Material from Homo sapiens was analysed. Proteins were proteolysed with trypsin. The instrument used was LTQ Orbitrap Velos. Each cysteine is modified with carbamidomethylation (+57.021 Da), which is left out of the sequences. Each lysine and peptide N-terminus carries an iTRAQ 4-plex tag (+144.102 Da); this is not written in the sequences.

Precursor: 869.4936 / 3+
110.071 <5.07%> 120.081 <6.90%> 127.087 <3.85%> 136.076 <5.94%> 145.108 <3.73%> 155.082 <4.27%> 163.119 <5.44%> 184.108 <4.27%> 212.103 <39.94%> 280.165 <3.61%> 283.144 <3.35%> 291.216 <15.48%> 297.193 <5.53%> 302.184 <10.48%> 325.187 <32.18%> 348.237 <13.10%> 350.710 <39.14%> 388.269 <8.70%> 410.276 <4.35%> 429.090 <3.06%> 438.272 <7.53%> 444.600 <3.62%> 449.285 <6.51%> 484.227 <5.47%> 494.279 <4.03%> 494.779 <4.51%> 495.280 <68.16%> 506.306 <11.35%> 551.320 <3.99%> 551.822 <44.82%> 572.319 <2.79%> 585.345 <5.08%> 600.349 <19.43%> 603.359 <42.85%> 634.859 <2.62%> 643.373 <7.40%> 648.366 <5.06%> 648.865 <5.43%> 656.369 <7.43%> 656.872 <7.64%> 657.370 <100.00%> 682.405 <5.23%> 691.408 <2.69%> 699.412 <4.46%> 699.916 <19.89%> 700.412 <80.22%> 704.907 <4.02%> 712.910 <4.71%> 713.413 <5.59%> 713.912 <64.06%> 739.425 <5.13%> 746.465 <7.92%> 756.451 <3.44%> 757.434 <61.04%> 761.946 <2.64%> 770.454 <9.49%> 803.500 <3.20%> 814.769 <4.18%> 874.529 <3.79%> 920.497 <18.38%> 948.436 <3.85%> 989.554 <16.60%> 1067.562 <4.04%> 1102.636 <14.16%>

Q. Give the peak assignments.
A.
imm. F: 120.081
int(GP-28): 127.087
imm. Y: 136.076
cleaved tag: 145.108
int(GP): 155.082
int(PN-28): 184.108
int(PN): 212.103
y1: 291.216
y5^2+: 302.184
int(LPN): 325.187
y2: 348.237
y6^2+: 350.710
int(LPNL): 438.272
y3: 449.285
b7^2+: 495.280
y4: 506.306
b8^2+: 551.822
y5-18: 585.345
b9^2+: 600.349
y5: 603.359
b10-18^2+: 648.366
b10-18^2+ 13C: 648.865
b10^2+: 657.370
y6-18: 682.405
y6: 700.412
b11-18^2+: 704.907
b11^2+: 713.912
y7-18: 739.425
b4: 746.465
y7: 757.434
b12-17^2+: 761.946
b12^2+: 770.454
b6: 874.529
y8: 920.497
b7: 989.554
y9: 1067.562
b8: 1102.636

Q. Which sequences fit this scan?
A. KSLEGADLPNLLFYGPPGTGK
How sure: 99%

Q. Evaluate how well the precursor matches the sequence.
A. Compared with the calculated m/z (869.4900), the error amounts to +4.2 ppm.

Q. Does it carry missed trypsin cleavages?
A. 1 left uncut: after K1.